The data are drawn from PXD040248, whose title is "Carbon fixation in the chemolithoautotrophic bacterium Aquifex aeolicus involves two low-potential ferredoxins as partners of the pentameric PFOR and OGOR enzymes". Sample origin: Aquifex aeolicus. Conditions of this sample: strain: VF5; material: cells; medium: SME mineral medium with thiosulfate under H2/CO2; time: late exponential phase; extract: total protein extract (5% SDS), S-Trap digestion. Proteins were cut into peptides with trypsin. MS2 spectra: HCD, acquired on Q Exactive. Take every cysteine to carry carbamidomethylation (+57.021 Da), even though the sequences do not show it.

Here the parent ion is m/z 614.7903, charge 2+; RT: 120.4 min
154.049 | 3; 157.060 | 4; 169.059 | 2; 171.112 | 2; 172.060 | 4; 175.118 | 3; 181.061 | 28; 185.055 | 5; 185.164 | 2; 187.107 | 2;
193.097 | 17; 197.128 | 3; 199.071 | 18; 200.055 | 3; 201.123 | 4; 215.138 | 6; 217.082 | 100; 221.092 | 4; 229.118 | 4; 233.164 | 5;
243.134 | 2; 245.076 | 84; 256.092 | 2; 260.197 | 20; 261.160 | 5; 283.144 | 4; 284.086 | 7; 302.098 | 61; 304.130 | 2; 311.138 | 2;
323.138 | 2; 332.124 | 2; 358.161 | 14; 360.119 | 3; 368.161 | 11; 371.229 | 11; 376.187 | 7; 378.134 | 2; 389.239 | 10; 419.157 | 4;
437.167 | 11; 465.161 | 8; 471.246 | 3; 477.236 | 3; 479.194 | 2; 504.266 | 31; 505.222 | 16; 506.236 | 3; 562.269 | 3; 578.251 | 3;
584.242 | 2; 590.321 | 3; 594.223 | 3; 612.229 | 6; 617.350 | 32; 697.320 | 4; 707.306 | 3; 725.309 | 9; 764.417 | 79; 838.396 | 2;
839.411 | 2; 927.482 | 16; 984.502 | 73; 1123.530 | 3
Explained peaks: {"260.197": "y2 +IK", "389.239": "y3 +E", "504.266": "y4 +D", "617.350": "y5 +I", "764.417": "y6 +F", "927.482": "y7 +Y", "984.502": "y8 +G", "245.076": "b2 +DE", "302.098": "b3 +G", "465.161": "b4 +Y", "612.229": "b5 +F", "725.309": "b6 +I", "371.229": "y3-H2O", "284.086": "b3-H2O", "594.223": "b5-H2O", "707.306": "b6-H2O", "217.082": "a2", "437.167": "a4", "697.320": "a6", "193.097": "internal GY-CO", "201.123": "internal ID-CO", "215.138": "internal EI-CO", "221.092": "internal GY", "229.118": "internal ID", "233.164": "internal FI-CO", "243.134": "internal EI", "261.160": "internal FI", "283.144": "internal YF-CO", "311.138": "internal YF", "358.161": "internal IDE", "368.161": "internal GYF", "376.187": "internal FID", "471.246": "internal IDEI"}
Leading candidate: DEGYFIDEIK
Confidence: very high, 99%
Modified residues: none; Elemental formula: C56H81N11O20; Matched intensity: 82%; Bonds covered: 7 of 9; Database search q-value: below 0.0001; Protein match: Beta lactamase (cphA2, O67103); Protein positions: 265-274; Order taken from the database: D1-E2, I9-K10